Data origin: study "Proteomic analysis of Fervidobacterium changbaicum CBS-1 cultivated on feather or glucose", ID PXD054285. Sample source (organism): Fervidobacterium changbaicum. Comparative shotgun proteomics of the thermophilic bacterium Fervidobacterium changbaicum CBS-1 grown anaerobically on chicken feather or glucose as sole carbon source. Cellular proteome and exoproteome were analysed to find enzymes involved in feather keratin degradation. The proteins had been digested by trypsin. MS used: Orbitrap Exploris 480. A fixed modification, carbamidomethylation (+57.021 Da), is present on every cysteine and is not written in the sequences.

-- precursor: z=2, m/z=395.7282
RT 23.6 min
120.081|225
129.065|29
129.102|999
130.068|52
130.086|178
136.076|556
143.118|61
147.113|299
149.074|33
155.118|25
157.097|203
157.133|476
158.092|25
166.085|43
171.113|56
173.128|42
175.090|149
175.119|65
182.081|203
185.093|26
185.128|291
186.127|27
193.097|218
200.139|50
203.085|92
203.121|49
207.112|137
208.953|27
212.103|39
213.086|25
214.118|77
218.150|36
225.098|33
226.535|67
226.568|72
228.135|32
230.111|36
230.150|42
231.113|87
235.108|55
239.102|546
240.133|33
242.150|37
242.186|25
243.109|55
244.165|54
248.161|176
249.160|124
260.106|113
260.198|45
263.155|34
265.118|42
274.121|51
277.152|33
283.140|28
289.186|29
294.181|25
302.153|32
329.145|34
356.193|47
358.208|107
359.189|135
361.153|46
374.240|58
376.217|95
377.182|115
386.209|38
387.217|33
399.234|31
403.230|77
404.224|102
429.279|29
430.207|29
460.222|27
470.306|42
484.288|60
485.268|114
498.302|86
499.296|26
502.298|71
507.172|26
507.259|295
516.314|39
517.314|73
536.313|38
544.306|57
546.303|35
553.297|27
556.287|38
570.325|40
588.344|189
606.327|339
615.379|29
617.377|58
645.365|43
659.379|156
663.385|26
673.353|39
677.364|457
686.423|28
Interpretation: IAVMQTK
Probability: 99%
Other contenders: none in contention
Modifications: none
Precursor error: -0.0 ppm
Matched intensity: 40%
Bond coverage: 6 of 6
Protein's organism: Fervidobacterium changbaicum
Precursor neutral mass: 789.442 Da
Peptide ends: one end was not made by the enzyme
Order not shown by the fragments: none
Explained peaks:
mz,ion
129.10,y1-H2O
130.09,y1-NH3
147.11,y1
157.13,a2
185.13,b2
230.15,y2-H2O
248.16,y2
302.15,AVM internal
358.21,y3-H2O
359.19,y3-NH3
361.15,MQT internal
376.22,y3
387.22,precursor-NH3²⁺
460.22,VMQT internal
507.26,y4
606.33,y5
677.36,y6